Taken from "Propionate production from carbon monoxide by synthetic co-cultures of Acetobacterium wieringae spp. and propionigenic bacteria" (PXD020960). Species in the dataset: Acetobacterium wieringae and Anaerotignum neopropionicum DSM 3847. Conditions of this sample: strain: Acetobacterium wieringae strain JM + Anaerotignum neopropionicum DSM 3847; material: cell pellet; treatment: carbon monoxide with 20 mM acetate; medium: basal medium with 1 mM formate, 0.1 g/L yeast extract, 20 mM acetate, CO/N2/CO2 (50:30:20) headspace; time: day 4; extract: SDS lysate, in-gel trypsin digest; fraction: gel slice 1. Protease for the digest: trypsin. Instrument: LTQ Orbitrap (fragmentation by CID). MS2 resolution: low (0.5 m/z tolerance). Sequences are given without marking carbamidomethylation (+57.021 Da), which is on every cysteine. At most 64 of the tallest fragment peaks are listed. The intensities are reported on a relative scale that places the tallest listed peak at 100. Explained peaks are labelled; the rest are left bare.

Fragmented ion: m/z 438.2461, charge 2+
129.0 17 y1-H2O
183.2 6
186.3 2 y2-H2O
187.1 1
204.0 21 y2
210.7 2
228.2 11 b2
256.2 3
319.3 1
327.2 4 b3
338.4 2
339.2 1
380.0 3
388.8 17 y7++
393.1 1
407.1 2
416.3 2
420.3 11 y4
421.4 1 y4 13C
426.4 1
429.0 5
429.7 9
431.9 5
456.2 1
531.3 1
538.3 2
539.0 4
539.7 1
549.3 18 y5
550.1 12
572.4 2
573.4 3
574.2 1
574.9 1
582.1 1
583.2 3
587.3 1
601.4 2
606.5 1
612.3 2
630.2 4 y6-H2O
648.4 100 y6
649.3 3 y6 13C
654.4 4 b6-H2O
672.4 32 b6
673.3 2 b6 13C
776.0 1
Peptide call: VKVETDGK (confidence 0.99)
Chemical formula: C37H66N10O14
Calculated monoisotopic mass: 874.4760 Da
Matched intensity: 75%
Neutral mass: 874.478 Da